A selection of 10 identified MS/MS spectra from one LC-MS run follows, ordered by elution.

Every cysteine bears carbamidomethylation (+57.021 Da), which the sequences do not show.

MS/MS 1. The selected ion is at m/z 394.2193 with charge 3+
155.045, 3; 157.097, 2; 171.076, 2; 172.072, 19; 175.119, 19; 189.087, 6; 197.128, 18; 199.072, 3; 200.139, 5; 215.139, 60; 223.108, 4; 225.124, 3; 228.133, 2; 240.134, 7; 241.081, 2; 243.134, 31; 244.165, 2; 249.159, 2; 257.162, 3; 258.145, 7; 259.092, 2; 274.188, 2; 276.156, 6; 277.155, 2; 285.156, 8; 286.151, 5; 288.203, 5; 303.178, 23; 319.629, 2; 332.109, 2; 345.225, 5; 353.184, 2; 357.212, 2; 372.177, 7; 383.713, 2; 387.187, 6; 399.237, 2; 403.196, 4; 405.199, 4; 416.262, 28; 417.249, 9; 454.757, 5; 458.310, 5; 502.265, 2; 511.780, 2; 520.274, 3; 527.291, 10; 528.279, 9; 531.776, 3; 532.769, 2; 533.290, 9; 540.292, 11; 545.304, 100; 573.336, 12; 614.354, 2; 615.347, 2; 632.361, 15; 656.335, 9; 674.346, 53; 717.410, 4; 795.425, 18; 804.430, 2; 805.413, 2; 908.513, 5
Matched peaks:
y2	276.16
y3	405.20
y4	533.29
y5	632.36
y6	795.43
y7	908.51
y7++	454.76
y8++	511.78
y9++	540.29
b2	157.10
y2-H2O	258.15
y3-H2O	387.19
y5-H2O	614.35
y9-NH3++	531.78
Suggested sequence: VGNLYVKEEK via the M+2 peak (very strong)
Source protein: DUF505 domain-containing protein (EYH37_06050, A0A9D0YPY0); Species: Aquifex aeolicus; Measured neutral mass: 1179.636 Da (M+2 peak); Order not shown by the fragments: E9-K10

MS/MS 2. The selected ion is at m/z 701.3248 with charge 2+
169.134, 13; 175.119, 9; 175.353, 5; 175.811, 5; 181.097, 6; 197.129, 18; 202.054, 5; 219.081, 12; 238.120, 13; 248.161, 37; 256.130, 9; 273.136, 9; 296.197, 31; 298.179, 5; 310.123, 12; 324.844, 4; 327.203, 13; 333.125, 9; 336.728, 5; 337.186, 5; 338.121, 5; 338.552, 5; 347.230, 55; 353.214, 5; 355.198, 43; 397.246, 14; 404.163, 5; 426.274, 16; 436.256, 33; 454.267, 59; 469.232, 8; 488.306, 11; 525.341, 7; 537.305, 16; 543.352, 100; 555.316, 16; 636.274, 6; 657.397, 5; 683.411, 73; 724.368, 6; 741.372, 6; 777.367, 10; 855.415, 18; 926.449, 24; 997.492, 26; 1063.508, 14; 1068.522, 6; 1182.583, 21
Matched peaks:
y1	175.12
y6	741.37
y7	855.42
y8	926.45
y9	997.49
y10	1068.52
y11	1182.58
b2	219.08
b3	333.13
b4	404.16
Suggested sequence: AM[+15.9949]NAAANYAFANR via the M+1 peak (very strong)
Source protein: tRNA-splicing ligase RtcB (rtcB, A0A9D0YPN3); Species: Aquifex aeolicus; Measured neutral mass: 1400.635 Da (M+1 peak); Order not shown by the fragments: A1-M2, Y8-N12

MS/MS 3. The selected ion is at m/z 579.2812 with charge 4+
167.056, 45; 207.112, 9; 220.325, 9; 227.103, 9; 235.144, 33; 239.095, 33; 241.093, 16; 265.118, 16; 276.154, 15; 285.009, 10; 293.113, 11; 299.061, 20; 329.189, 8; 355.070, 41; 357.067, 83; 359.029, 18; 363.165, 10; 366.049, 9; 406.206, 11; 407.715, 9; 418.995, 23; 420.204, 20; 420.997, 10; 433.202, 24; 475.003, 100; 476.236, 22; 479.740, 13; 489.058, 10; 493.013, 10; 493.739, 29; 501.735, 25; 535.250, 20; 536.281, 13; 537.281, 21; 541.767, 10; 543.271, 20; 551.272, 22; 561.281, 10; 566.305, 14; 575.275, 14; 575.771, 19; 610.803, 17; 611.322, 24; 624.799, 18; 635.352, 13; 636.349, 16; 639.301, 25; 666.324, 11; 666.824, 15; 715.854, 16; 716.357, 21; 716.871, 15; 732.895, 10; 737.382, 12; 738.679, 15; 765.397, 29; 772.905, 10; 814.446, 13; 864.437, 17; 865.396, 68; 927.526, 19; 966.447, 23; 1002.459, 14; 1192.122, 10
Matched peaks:
y2	276.15
y4	476.24
y5	639.30
y7	865.40
y7++	433.20
y8	966.45
y18+++	738.68
b9++	551.27
b10++	624.80
y11-H2O++	666.32
b12-H2O++	715.85
b12-NH3++	716.36
a2	235.14
y11-H2O++ isotope	666.82
Suggested sequence: VYSSLREEHFVTPEYAEEK via the M+1 peak (strong)
Source protein: 4-diphosphocytidyl-2-C-methyl-D-erythritol kinase (ispE, O67060); Species: Aquifex aeolicus; Measured neutral mass: 2313.096 Da (M+1 peak); Order not shown by the fragments: Y2-H9, P13-E14, A16-E17, E18-K19

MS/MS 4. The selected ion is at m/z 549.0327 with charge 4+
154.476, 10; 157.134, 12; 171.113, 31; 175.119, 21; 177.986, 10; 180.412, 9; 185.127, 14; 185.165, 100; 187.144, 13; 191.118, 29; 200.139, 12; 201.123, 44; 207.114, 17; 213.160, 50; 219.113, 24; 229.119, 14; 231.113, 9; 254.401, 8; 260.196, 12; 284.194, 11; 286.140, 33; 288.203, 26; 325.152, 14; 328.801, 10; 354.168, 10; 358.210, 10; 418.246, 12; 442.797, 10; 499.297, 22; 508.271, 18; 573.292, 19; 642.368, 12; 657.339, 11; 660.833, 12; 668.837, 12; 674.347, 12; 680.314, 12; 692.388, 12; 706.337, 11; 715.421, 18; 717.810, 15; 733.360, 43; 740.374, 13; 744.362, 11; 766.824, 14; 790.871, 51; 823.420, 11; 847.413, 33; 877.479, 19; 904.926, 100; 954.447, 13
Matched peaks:
y2	260.20
y11++	668.84
y12++	733.36
y13++	790.87
y14++	847.41
y15++	904.93
b2	213.16
b3	284.19
a2	185.17
AVD internal	286.14
Suggested sequence: VIAVDIDEGADREHFTYLK via the M+2 peak (strong)
Source protein: Methyltransferase domain-containing protein (aq_442, O66752); Species: Aquifex aeolicus; Measured neutral mass: 2192.102 Da (M+2 peak); Order not shown by the fragments: V1-I2, G9-Y17, L18-K19

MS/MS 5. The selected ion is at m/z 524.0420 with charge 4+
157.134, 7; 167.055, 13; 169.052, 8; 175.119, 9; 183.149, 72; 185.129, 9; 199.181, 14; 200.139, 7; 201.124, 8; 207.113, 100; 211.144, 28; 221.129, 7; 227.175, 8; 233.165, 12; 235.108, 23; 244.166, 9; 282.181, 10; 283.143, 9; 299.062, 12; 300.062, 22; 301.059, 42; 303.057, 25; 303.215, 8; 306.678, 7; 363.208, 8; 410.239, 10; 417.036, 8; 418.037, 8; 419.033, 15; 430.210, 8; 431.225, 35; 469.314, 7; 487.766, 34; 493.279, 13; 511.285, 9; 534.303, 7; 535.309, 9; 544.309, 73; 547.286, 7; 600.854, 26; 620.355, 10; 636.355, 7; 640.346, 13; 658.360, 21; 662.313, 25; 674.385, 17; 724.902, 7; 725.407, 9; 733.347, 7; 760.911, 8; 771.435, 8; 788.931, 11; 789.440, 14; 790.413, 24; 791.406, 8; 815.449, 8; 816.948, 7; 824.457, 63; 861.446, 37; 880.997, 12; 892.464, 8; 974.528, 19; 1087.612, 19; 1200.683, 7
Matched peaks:
y2	303.22
y4	547.29
y5	662.31
y6	790.41
y7	861.45
y7++	431.23
y8	974.53
y8++	487.77
y9	1087.61
y9++	544.31
y9+++	363.21
y10	1200.68
y10++	600.85
y11++	674.39
y12++	724.90
y14++	788.93
y15++	824.46
y16++	881.00
b2	235.11
b9	892.46
y9-H2O++	535.31
y15-H2O++	815.45
a2	207.11
IA-CO internal	157.13
PI-CO internal	183.15
IA internal	185.13
IL-CO internal	199.18
AK internal	200.14
PI internal	211.14
IL internal	227.18
PIA internal	282.18
PIAGA internal	410.24
PIAGAT internal	511.29
y12++ isotope	725.41
Suggested sequence: AYPIAGATFILLAKDEDRK via the M+1 peak (very strong)
Source protein: Phosphate-binding protein (pstS, O67815); Species: Aquifex aeolicus; Measured neutral mass: 2092.139 Da (M+1 peak); Order not shown by the fragments: A1-Y2, G6-A7, E16-D17, R18-K19

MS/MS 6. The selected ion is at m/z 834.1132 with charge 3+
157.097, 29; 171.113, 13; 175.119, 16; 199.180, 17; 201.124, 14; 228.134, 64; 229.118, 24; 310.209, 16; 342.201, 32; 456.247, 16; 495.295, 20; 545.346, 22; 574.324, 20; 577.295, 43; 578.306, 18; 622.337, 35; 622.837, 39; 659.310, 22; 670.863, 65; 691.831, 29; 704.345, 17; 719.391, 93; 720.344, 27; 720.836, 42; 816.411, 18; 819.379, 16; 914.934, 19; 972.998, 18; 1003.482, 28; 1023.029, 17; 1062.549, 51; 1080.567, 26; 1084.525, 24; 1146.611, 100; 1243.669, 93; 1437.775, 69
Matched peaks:
y1	175.12
y4	545.35
y9	1146.61
y10	1243.67
y10++	622.34
y11++	670.86
y12	1437.78
y12++	719.39
y16++	973.00
b2	157.10
b3	228.13
b5	456.25
b10	1062.55
VA internal	171.11
LD-CO internal	201.12
LD internal	229.12
y10++ isotope	622.84
Suggested sequence: GVALDVYSKEPPPPEFIDELKR via the M+1 peak (strong)
Source protein: D-3-phosphoglycerate dehydrogenase (serA, O67741); Species: Aquifex aeolicus; Measured neutral mass: 2499.318 Da (M+1 peak); Order not shown by the fragments: G1-V2, L4-D5, Y7-E10, P14-D18, E19-K21

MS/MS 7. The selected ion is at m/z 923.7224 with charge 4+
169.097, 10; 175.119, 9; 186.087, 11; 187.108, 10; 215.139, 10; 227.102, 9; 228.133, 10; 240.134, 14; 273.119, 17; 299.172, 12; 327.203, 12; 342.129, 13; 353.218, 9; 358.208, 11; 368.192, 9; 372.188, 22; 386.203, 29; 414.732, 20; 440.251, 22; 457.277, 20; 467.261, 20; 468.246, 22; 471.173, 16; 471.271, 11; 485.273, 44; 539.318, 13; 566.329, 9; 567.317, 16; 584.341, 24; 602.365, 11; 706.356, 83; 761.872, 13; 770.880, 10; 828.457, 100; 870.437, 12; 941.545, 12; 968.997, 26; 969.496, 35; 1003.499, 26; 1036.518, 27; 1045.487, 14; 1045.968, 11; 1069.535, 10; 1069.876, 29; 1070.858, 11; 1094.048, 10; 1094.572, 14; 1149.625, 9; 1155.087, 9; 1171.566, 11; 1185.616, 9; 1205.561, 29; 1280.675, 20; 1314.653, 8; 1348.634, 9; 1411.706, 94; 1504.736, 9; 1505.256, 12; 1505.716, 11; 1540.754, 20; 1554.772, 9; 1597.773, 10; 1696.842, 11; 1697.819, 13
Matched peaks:
y1	175.12
y5	602.37
y7	828.46
y7++	414.73
y8	941.55
y8++	471.27
y10	1185.62
y11	1314.65
y12	1411.71
y12++	706.36
y13	1540.75
y13++	770.88
y17++	969.00
y22++	1280.68
y26+++	1003.50
y27+++	1036.52
y28+++	1069.54
b2	187.11
b4	372.19
b5	485.27
b6	584.34
b14	1504.74
y13-H2O++	761.87
b2-H2O	169.10
b3-H2O	240.13
b5-H2O	467.26
b5-NH3	468.25
b6-H2O	566.33
b6-NH3	567.32
a5	457.28
AN internal	186.09
EP internal	227.10
NL internal	228.13
SAN internal	273.12
ANL internal	299.17
NLV internal	327.20
PED internal	342.13
SANL internal	386.20
EPED internal	471.17
y17++ isotope	969.50
y28+++ isotope	1069.88
Suggested sequence: VSANLVVSNSCPLYHLPVTVEPEDELPEGLKER via the M+1 peak (strong); alternatively VSANLVVSN[+0.9840]SCPLYHLPVTVEPEDELPEGLKER (very weak)
Source protein: 5-methyltetrahydropteroyltriglutamate--homocysteine methyltransferase (metE, O67606); Species: Aquifex aeolicus; Measured neutral mass: 3690.860 Da (M+1 peak); Order not shown by the fragments: V1-S2, A3-N4, S8-C11, P12-Y14, H15-L16, P17-V20, D24-E25, P27-E28, G29-E32

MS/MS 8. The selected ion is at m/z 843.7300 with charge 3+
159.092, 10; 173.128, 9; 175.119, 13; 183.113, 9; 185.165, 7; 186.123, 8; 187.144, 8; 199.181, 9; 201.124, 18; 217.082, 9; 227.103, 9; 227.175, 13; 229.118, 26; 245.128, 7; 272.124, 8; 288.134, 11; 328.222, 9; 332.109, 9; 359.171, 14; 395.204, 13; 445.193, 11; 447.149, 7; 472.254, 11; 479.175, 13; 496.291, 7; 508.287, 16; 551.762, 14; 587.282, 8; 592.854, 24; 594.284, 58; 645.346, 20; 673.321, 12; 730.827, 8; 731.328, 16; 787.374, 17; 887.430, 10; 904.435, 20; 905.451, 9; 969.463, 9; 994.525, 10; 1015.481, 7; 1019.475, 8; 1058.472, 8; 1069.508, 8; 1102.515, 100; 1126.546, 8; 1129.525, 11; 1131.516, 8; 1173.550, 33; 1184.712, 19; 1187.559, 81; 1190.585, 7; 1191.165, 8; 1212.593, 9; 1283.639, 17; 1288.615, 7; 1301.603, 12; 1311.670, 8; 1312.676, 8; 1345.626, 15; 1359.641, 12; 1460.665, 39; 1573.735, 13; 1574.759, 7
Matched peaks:
y1	175.12
y3	395.20
y4	508.29
y5	645.35
y7	904.44
y8	1019.48
y10	1187.56
y10++	594.28
y11	1288.62
y12	1345.63
y12++	673.32
y13	1460.67
y13++	730.83
y14	1573.74
y14++	787.37
y16++	887.43
b2	229.12
b4	445.19
b19-H2O++	1058.47
a2	201.12
DT internal	217.08
DTD internal	332.11
DTDF internal	479.18
y13++ isotope	731.33
Suggested sequence: IDTDFYTVIDGTPADCVHLGYR via the M+1 peak (very strong)
Source protein: 5'-nucleotidase SurE (surE, O67004); Species: Aquifex aeolicus; Measured neutral mass: 2528.168 Da (M+1 peak); Order not shown by the fragments: I1-D2, T3-D4, F5-Y6, T7-V8, P13-A14, C16-V17, G20-Y21

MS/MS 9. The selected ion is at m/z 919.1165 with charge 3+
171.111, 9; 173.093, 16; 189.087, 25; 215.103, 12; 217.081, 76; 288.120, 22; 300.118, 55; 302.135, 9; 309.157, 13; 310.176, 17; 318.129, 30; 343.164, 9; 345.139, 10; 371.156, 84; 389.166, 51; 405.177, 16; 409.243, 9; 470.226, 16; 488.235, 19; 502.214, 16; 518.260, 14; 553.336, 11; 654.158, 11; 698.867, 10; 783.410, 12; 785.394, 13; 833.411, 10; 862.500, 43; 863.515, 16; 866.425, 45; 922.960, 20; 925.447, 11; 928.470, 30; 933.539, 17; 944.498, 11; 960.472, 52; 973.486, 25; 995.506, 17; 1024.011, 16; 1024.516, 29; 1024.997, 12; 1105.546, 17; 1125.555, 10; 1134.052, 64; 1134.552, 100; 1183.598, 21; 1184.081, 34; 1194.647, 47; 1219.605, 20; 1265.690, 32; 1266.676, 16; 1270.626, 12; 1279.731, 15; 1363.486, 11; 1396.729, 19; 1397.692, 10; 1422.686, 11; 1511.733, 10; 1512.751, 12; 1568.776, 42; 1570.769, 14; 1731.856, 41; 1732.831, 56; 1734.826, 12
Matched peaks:
y2	310.18
y3	409.24
y7	862.50
y8	933.54
y11	1194.65
y12	1265.69
y13	1396.73
y13++	698.87
y15	1568.78
y16	1731.86
y16++	866.43
y17++	922.96
y18++	973.49
y19++	1024.01
y20++	1105.55
y21++	1134.05
y22++	1183.60
b2	217.08
b3	318.13
b4	389.17
b5	488.24
y21-NH3++	1125.56
b3-H2O	300.12
b4-H2O	371.16
b5-H2O	470.23
a2	189.09
AV internal	171.11
TA internal	173.09
DV internal	215.10
ETA internal	302.14
PIKDV internal	553.34
y19++ isotope	1024.52
y21++ isotope	1134.55
Suggested sequence: SETAVGYTTIYGDMAGGFAPIKDVYK via the M+1 peak (very strong)
Source protein: Glutamine-dependent NAD(+) synthetase (nadE, O67091); Species: Aquifex aeolicus; Measured neutral mass: 2754.328 Da (M+1 peak); Order not shown by the fragments: S1-E2, G12-D13, G16-F18, P20-D23, Y25-K26

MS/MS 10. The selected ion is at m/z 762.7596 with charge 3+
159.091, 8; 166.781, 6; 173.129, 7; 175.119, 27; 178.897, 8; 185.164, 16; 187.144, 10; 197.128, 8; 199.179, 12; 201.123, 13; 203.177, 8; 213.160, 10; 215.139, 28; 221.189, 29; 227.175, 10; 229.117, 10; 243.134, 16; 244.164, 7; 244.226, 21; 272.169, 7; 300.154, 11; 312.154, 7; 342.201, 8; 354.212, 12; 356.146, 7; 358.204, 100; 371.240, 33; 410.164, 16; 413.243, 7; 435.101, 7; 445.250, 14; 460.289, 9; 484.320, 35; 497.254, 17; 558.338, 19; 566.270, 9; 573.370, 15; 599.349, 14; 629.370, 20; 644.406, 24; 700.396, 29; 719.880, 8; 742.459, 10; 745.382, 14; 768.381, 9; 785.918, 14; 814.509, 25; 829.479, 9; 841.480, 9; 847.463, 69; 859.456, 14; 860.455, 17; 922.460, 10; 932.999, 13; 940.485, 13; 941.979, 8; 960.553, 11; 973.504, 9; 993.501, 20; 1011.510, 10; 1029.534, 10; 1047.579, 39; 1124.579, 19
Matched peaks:
y1	175.12
y3	371.24
y4	484.32
y5	599.35
y6	700.40
y7	847.46
y8	960.55
y9	1047.58
b9	768.38
b11	940.49
b12	1011.51
b13	1124.58
y3-NH3	354.21
b5-H2O	410.16
b11-H2O	922.46
b12-H2O	993.50
Suggested sequence: DGPSAGVAIATALLSLFTDIPVR via the M+2 peak (very strong)
Source protein: Lon protease (lon, O66605); Species: Aquifex aeolicus; Measured neutral mass: 2285.257 Da (M+2 peak); Order not shown by the fragments: D1-I9, A10-T11, P21-V22

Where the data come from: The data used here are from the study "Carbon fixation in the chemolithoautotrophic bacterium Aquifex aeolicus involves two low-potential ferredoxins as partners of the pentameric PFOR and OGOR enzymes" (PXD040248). The sample was taken from Aquifex aeolicus. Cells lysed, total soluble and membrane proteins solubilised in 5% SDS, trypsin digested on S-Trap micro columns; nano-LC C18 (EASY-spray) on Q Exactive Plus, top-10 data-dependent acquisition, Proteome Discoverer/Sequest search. Sample conditions: strain: VF5; material: cells; medium: SME mineral medium with H2/CO2 and thiosulfate; time: late exponential phase; extract: soluble fraction. Protein cleavage by trypsin. Which fragmentation method? HCD.